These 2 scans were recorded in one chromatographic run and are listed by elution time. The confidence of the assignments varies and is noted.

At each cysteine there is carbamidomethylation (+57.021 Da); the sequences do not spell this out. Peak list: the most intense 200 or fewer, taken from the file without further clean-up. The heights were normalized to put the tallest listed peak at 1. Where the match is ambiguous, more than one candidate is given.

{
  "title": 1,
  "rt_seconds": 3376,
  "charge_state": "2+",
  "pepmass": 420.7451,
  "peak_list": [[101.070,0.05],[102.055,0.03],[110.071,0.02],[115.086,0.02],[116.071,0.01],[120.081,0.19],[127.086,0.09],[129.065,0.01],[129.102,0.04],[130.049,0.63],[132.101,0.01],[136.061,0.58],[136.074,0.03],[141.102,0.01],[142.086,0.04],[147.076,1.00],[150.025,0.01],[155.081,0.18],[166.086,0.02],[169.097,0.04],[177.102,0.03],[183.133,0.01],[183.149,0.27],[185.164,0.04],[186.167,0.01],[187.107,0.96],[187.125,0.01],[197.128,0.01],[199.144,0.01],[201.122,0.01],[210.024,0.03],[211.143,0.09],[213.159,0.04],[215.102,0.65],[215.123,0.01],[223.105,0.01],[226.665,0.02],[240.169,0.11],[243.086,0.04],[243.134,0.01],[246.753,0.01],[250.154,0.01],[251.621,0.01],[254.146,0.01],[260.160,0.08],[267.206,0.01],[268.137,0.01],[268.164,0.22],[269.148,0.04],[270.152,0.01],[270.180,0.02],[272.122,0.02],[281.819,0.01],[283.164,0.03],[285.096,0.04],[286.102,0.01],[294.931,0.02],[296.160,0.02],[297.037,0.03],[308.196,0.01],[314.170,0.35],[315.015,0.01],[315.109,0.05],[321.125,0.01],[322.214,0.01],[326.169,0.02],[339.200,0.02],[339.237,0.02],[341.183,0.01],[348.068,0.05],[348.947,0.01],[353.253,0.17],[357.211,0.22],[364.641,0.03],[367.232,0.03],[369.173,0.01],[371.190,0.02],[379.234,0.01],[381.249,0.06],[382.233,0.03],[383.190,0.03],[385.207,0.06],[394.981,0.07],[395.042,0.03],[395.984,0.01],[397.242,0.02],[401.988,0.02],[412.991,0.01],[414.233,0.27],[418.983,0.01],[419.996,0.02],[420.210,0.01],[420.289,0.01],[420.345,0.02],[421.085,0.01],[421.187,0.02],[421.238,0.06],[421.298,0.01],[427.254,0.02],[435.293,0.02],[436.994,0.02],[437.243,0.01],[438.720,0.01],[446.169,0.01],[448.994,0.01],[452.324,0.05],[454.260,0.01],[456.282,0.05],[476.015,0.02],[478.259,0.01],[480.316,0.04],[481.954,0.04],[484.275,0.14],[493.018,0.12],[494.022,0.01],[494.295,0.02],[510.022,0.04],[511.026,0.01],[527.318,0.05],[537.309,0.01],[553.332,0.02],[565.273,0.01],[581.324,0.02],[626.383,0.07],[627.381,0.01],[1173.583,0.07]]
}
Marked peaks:
* 147.08 = y1
* 260.16 = y2
* 357.21 = y3
* 414.23 = y4
* 527.32 = y5
* 626.38 = y6
* 215.10 = b2
* 314.17 = b3
* 427.25 = b4
* 484.28 = b5
* 581.32 = b6
* 129.07 = y1-H2O
* 130.05 = y1-NH3
* 243.13 = y2-NH3
* 339.20 = y3-H2O
* 296.16 = b3-H2O
* 187.11 = a2
* 456.28 = a5
* 553.33 = a6
* 127.09 = internal GP-CO
* 155.08 = internal GP
* 183.15 = internal PI-CO
* 185.16 = internal VL-CO
* 199.14 = internal VV
* 211.14 = internal PI
* 213.16 = internal VL
* 268.16 = internal LGP
* 270.18 = internal VLG
* 367.23 = internal VLGP
* 381.25 = internal LGPI
* 101.07 = imm Q
* 186.17 = internal VL-CO iso1
* 627.38 = y6 iso1
Possible sequences:
#1 DVVLGPIQ (high)

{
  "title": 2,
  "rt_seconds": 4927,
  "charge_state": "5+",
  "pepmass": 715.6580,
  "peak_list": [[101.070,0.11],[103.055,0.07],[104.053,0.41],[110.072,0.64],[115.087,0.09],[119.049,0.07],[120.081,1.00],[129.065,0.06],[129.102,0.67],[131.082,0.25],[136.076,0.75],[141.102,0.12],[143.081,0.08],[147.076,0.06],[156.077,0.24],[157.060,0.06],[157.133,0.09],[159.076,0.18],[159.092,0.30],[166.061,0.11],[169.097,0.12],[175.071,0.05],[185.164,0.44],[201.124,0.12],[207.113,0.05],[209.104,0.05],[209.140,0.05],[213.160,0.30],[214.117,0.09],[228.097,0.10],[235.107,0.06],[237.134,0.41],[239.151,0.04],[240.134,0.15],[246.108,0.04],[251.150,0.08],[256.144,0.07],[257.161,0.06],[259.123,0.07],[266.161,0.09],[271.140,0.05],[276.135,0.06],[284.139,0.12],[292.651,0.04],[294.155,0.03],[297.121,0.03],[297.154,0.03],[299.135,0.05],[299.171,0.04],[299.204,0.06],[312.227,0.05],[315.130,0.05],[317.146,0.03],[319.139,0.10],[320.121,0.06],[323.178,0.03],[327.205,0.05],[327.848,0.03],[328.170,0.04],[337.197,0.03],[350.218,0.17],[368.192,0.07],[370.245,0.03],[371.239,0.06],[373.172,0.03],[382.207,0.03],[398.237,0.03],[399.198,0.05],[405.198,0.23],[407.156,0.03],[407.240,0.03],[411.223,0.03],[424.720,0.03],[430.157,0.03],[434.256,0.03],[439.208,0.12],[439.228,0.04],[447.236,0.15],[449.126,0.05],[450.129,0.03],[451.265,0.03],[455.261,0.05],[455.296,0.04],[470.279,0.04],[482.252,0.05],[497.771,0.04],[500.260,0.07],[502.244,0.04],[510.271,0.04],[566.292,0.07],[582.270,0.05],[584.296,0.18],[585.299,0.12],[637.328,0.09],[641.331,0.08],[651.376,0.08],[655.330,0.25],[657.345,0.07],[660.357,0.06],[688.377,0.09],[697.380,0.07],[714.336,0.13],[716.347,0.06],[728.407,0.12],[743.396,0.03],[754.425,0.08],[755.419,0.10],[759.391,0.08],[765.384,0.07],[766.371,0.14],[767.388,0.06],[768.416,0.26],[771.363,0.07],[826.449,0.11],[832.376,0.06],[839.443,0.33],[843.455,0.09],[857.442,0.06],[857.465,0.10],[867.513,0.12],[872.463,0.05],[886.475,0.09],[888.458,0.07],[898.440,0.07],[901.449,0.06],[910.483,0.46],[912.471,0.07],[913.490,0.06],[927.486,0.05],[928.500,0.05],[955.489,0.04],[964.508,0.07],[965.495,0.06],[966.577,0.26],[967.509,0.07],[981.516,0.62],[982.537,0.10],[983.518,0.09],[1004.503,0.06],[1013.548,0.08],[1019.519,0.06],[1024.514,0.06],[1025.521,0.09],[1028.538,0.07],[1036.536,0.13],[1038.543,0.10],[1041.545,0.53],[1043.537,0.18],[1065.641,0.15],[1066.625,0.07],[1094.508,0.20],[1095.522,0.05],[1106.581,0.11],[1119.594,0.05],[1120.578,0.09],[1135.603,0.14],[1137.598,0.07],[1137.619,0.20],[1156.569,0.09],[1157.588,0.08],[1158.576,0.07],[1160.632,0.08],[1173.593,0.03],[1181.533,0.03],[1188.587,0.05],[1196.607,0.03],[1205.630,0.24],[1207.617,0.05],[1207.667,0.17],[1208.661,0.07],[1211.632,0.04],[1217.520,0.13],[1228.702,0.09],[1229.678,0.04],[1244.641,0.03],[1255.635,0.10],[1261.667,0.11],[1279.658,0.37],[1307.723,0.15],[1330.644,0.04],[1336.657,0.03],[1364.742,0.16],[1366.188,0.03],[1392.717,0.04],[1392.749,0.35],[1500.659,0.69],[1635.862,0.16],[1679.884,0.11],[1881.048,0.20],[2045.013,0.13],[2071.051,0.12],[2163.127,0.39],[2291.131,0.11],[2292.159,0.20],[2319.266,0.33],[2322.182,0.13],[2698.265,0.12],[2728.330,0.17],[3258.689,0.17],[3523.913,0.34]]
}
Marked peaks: no ion series assigned
Possible sequences: not identified

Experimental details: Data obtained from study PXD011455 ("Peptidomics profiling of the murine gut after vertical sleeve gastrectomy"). Organism(s): Mus musculus. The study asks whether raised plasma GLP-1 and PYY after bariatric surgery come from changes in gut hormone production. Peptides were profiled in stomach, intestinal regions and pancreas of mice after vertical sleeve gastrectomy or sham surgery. Digestion: none; peptides measured without protease treatment. Tandem mass spectra were obtained on Q Exactive.